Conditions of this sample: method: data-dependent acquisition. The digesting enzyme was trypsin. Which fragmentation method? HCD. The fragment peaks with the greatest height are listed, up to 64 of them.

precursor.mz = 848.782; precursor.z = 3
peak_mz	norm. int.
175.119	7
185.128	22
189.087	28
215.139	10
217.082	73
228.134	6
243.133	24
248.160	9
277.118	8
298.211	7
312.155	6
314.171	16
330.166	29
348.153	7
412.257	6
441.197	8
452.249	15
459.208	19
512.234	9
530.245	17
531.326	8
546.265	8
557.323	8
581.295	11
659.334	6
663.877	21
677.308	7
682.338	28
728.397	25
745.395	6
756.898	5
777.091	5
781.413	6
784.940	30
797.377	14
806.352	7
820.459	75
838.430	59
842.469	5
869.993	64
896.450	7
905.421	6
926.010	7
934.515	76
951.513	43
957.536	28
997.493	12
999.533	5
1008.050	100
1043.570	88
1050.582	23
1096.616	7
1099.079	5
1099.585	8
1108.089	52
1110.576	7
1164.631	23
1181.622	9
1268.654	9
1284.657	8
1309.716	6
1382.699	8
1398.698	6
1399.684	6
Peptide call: SELEAFEVALENVRPTVEVK(ac)SR (75%)
Ions assigned: 175.119 [y1], 185.128 [int AL], 189.087 [a2], 215.139 [int EL-CO], 217.082 [b2], 243.133 [int EL], 277.118 [int FE], 312.155 [b3-H2O], 314.171 [int LEA], 330.166 [b3], 348.153 [int EAF], 441.197 [b4-H2O], 459.208 [b4], 512.234 [b5-H2O], 530.245 [b5], 531.326 [y4], 557.323 [y9++], 663.877 [y11++], 677.308 [b6], 728.397 [y12++], 784.940 [y13++], 806.352 [b7], 820.459 [y14++], 842.469 [y7-H2O], 869.993 [y15++], 905.421 [b8], 926.010 [y16-NH3++], 934.515 [y16++], 957.536 [y8], 999.533 [y17-NH3++], 1008.050 [y17++], 1043.570 [y18++], 1096.616 [y9-NH3], 1099.079 [y19-H2O++], 1099.585 [y19-NH3++], 1108.089 [y19++], 1164.631 [y20++], 1309.716 [y11-NH3]